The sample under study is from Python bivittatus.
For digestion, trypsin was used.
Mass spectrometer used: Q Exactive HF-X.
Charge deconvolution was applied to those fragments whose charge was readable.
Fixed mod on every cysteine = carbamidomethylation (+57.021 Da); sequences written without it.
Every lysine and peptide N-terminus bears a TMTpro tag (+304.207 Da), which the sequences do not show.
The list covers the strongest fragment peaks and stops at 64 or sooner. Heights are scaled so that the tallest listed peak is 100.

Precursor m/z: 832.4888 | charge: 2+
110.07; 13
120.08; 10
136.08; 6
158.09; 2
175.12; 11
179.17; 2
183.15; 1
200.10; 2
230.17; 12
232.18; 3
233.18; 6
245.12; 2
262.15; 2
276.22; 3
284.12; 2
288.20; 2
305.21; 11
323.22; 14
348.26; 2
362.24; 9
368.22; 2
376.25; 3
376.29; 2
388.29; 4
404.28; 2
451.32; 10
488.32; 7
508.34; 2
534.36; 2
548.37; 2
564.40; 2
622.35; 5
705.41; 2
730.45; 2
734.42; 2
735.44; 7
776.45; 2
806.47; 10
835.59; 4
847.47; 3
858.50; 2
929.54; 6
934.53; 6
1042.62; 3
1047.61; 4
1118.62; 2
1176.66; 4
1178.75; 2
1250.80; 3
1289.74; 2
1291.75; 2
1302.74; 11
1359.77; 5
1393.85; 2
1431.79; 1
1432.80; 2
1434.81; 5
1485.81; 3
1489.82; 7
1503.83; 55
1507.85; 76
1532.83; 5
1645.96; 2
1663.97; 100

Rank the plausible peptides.
GPYLAQLELISR (high, 99%)

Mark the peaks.
1663.97 precursor; 175.12 y(1); 305.21 intact tag; 1302.74 y(11); 806.47 b(5); 362.24 b(1); 735.44 b(4); 488.32 y(4); 934.53 b(6); 929.54 y(8); 136.08 imm. Y; 622.35 b(3); 1047.61 b(7); 1176.66 b(8); 1042.62 y(9); 858.50 y(7); 730.45 y(6); 262.15 y(2); 158.09 y(1)-NH3; 1289.74 b(9); 245.12 y(2)-NH3